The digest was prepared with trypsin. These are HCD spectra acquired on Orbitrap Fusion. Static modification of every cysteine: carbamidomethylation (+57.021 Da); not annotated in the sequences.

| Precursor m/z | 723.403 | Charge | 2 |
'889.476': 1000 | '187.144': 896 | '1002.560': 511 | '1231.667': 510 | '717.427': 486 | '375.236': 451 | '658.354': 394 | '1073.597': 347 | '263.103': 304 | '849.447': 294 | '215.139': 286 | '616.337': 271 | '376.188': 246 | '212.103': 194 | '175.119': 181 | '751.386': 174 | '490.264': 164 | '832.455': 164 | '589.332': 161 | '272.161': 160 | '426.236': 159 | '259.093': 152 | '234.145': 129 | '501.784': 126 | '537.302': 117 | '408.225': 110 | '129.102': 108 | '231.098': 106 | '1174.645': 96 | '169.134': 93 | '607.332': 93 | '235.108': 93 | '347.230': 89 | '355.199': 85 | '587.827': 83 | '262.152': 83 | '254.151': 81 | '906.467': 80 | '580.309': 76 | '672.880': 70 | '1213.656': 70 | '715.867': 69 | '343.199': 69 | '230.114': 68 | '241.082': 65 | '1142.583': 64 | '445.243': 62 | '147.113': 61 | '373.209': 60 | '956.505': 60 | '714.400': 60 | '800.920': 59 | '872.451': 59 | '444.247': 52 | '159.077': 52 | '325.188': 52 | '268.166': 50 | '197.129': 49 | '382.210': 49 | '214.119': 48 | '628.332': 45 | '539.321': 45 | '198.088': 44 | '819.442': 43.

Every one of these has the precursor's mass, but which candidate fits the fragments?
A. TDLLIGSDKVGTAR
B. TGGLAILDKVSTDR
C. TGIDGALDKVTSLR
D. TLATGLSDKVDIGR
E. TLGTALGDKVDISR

E fits best. Matches among the b and y ions: 2 for A, 3 for B, 8 for C, 10 for D and 22 for E.

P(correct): 0.99
Ion assignments: GT internal 159.077, y1 175.119, a2 187.144, b2-H2O 197.129, GTA-H2O internal 212.103, b2 215.139, GTA internal 230.114, b3-H2O 254.151, y2 262.152, b3 272.161, DKV internal 343.199, b4-H2O 355.199, b4 373.209, y3 375.236, b5-H2O 426.236, b5 444.247, y8++ 445.243, y4 490.264, y9++ 501.784, y10++ 537.302, b6-H2O 539.321, y11++ 587.827, y5 589.332, y12-H2O++ 607.332, y12++ 616.337, y13++ 672.880, prec-H2O++ 714.400, y6 717.427, y7 832.455, y8-NH3 872.451, y8 889.476, y9 1002.560, y10 1073.597, y11 1174.645, y12-H2O 1213.656, y12 1231.667